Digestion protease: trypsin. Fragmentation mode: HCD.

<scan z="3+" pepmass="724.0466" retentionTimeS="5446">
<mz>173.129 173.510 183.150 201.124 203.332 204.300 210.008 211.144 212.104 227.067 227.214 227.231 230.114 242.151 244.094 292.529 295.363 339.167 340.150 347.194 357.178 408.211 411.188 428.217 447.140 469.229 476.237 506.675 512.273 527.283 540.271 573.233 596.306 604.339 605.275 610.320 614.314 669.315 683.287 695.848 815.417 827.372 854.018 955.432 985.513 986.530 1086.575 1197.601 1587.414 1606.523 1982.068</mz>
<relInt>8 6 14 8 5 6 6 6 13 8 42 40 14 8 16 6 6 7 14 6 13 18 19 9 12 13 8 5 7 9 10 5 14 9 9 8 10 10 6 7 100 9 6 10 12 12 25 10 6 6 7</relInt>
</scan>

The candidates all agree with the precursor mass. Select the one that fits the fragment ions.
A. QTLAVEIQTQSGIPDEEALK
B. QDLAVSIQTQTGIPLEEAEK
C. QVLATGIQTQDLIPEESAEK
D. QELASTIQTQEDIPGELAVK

QDLAVSIQTQTGIPLEEAEK (B). Matched b and y ions stand at 1 for A, 12 for B, 1 for C and 0 for D.

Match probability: 99%
Peak identities:
ion	m/z
y3	347.194
y4	476.237
y5	605.275
y7	815.417
y7(2+)	408.211
y9	985.513
y10	1086.575
b2	244.094
b3	357.178
b4	428.217
b5	527.283
b6	614.314
y11-17	1197.601
b2-17	227.067
b3-18	339.167
b3-17	340.150
b4-17	411.188
b6-18	596.306
SI-28 internal	173.129
IP-28 internal	183.150
SI internal	201.124
IP internal	211.144
QT-18 internal	212.104
QT internal	230.114
IQ internal	242.151
PLEE internal	469.229
PLEEA internal	540.271
PLEEAE internal	669.315